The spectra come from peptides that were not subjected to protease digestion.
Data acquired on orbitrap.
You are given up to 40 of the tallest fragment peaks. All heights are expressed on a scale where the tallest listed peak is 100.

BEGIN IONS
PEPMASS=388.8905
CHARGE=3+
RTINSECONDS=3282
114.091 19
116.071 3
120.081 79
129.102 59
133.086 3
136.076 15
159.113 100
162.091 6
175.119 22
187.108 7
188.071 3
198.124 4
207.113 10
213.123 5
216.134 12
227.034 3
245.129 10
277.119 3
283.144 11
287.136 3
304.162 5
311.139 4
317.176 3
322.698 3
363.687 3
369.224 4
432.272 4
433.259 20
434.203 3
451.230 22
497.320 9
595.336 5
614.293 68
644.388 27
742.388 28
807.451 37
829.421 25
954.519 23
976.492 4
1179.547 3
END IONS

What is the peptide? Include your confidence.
{"LPFYFKRPP": 0.99}

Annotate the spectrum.
Imm-F 120.081, y_6 807.451, y_5 644.388, y_7 954.519, Imm-Y 136.076, y_4 497.320, internal YFKR 595.336, y_2 213.123, y_3 369.224, internal FKR 432.272, y_1 116.071, y_5 2+ 322.698
Another precursor seems to contribute: SVFSKYFER [z=3] - y_1 175.119, b_2 187.108, y_2 304.162, y_3 451.230, y_4 614.293, y_5 742.388, y_6 829.421, y_7 976.492